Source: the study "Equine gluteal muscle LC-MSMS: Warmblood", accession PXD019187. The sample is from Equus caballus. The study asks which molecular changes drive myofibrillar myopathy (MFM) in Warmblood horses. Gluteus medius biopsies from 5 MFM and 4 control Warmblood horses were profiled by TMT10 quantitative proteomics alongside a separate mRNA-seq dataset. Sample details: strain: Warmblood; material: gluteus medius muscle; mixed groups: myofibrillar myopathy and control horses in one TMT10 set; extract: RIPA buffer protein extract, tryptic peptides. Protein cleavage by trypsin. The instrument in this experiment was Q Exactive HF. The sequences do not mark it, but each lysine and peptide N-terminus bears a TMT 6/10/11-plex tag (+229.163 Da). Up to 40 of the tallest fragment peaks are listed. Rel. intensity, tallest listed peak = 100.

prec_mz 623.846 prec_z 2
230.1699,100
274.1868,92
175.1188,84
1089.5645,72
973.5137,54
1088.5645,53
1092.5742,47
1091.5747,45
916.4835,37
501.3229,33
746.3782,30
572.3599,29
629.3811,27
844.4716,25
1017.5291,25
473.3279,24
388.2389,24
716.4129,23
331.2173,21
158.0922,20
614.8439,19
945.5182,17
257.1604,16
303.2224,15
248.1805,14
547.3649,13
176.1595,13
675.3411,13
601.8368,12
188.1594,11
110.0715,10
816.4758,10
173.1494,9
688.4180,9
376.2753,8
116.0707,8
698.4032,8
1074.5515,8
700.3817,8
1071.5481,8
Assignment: TGIAGSQEVR
Confidence in the match: very strong
Modifications: only the fixed ones; Elemental formula: C49[13C]4H92N15[15N]O18; Theoretical neutral mass: 1245.6880 Da; Intensity explained: 67%; From protein: Syntrophin beta 1 (SNTB1, A0A5F5PNE8); Location: 351-360; Order taken from the database: none
Matched peaks:
y1	175.1188
y2	274.1868
y6	675.3411
y7	746.3782
y9	916.4835
b1	331.2173
b2	388.2389
b3	501.3229
b4	572.3599
b5	629.3811
b6	716.4129
b7	844.4716
b8	973.5137
y1-NH3	158.0922
y2-NH3	257.1604
b6-H2O	698.4032
a1	303.2224
a3	473.3279
a6	688.4180
a7	816.4758
a8	945.5182
prec-H2O++	614.8439
whole tag	230.1699